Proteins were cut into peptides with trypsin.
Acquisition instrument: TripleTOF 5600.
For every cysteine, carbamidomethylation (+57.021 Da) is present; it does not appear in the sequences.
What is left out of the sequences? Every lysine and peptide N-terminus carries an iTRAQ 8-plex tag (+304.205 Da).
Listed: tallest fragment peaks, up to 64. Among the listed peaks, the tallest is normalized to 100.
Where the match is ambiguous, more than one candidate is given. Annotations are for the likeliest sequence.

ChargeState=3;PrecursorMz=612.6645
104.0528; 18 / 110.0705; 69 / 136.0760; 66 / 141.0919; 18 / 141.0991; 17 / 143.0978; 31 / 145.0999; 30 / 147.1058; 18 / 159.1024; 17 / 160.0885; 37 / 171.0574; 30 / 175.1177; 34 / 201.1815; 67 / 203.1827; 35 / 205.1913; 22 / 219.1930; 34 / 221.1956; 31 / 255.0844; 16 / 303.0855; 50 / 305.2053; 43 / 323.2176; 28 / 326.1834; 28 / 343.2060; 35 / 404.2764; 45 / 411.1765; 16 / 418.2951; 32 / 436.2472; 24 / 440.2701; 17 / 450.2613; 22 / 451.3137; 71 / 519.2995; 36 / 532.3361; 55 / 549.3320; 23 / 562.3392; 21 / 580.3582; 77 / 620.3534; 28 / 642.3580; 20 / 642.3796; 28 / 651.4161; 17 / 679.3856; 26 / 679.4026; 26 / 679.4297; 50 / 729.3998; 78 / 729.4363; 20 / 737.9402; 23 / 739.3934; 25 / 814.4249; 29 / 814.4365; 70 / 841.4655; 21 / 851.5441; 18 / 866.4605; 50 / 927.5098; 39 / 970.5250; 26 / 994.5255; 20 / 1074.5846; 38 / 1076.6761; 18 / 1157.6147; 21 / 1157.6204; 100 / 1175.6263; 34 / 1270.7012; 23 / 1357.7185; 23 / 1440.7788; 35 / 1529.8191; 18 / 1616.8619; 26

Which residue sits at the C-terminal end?
It is arginine (R).

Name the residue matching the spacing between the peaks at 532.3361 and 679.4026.
The residue mass of phenylalanine (F) is 147.0684, which matches the gap of 147.0665.

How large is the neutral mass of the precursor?
By the relation M = (m/z − 1.00728) × 3, M is 1834.972 Da.

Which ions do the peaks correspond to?
y1 (175.1177); y3 (343.2060); y6 (729.3998); y7 (866.4605); y8 (994.5255); b1 (418.2951); b2 (532.3361); b3 (679.4026); b5 (970.5250); y3-NH3 (326.1834); a3 (651.4161); int(HSW) (411.1765); immonium H (110.0705); immonium Y (136.0760)

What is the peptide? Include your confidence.
LNFYQHSWLPAR, probability 99%

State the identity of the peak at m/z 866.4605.
m/z 866.4605, ion y7, the last 7 residues (HSWLPAR), charge 1+.

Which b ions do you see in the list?
b1, b2, b3 and b5.

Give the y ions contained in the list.
y1, y3, y6, y7 and y8.